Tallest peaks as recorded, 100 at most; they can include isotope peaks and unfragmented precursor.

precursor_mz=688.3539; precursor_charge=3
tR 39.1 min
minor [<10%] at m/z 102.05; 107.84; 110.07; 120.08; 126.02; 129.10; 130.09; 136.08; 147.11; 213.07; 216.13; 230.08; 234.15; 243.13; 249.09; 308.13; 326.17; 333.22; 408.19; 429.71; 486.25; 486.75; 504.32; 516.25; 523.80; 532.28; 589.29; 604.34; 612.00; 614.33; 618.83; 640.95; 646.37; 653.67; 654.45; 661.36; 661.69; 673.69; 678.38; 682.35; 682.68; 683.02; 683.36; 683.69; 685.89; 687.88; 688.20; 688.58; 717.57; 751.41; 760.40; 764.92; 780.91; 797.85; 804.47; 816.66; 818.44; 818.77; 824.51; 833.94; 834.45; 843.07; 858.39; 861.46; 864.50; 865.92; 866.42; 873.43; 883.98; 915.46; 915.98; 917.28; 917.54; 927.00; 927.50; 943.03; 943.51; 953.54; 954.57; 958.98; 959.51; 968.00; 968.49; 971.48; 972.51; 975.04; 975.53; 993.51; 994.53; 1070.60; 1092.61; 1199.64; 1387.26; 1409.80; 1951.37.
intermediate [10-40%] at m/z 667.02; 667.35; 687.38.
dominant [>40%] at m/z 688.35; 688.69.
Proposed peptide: NDLTREEIVELM[+15.9949]RDVSK (0.99)
Modifications: oxidation on M12; Calculated monoisotopic mass: 2062.0365 Da; Precursor mass error: +1.6 ppm; Taxon: Homo sapiens; Precursor neutral mass: 2062.040 Da; Order not shown by the fragments: N1-D2, L3-E7, E10-M12, R13-D14
Assigned peaks: Imm-E 102.05, y1-18 129.10, y1-17 130.09, y1 147.11, y2-18 216.13, b2 230.08, y2 234.15, y3 333.22, b7^2+ 429.71, b8^2+ 486.25, b8^2+ 13C 486.75, internal TREE 516.25, y5 604.34, y15^3+ 612.00, precursor-64^3+ 667.02, precursor-64^3+ 13C 667.35, precursor-18^3+ 682.35, precursor-18^3+ 13C 682.68, y6-64 687.38, precursor^3+ 688.35, precursor^3+ 13C 688.69, b7 858.39, b14^2+ 865.92, b14^2+ 13C 866.42, b15^2+ 915.46, b16^2+ 958.98, b8 971.48, y8 993.51

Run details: Species sampled: Homo sapiens. The protease here was trypsin. Fragmentation used: HCD.